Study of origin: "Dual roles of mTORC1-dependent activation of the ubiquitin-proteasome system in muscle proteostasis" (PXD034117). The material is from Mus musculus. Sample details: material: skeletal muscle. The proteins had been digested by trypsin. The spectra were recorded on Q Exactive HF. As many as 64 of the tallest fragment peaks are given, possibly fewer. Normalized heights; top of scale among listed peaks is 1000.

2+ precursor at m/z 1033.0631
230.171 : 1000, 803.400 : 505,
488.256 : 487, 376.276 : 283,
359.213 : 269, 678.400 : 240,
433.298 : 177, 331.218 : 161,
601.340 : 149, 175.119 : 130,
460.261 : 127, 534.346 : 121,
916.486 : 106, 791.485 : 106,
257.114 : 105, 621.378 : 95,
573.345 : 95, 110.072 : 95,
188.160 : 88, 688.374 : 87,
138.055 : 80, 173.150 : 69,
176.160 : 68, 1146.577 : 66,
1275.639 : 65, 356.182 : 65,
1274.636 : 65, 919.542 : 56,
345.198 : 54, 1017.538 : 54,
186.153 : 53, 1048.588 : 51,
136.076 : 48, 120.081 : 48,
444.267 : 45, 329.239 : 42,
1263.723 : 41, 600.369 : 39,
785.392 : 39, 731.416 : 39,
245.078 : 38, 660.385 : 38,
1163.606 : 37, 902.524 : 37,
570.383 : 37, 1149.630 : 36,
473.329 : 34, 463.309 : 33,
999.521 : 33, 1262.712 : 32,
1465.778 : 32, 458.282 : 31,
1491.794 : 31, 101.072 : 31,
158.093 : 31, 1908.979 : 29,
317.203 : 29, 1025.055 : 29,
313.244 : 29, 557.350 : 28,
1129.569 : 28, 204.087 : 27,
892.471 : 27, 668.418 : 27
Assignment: (tmt)-EEISDLTEQLGSTGK(tmt)
Confidence: 99%
Runners-up: none in contention
Modified residues: a TMT 6/10/11-plex tag on the N-terminus and a TMT 6/10/11-plex tag on K15
Chemical formula: C82[13C]8H151N19[15N]2O33
Matched intensity: 74%
Bond coverage: 14 of 14
Species: Mus musculus
Precursor neutral mass: 2064.112 Da
Cleavage: one end was not made by the enzyme
Residues whose order the peaks leave open: none
Fragment ions:
- 376.276: y(1) +K(tmt)
- 433.298: y(2) +G
- 534.346: y(3) +T
- 621.378: y(4) +S
- 678.400: y(5) +G
- 791.485: y(6) +L
- 919.542: y(7) +Q
- 1048.588: y(8) +E
- 1149.630: y(9) +T
- 1262.712: y(10) +L
- 359.213: b(1) +(tmt)-E
- 488.256: b(2) +E
- 601.340: b(3) +I
- 688.374: b(4) +S
- 803.400: b(5) +D
- 916.486: b(6) +L
- 1017.538: b(7) +T
- 1146.577: b(8) +E
- 1274.636: b(9) +Q
- 660.385: y(5)-H2O
- 902.524: y(7)-NH3
- 785.392: b(5)-H2O
- 999.521: b(7)-H2O
- 331.218: a(1)
- 460.261: a(2)
- 573.345: a(3)
- 101.072: immonium Q
- 230.171: whole tag
- 1263.723: y(10) iso1
- 1275.639: b(9) iso1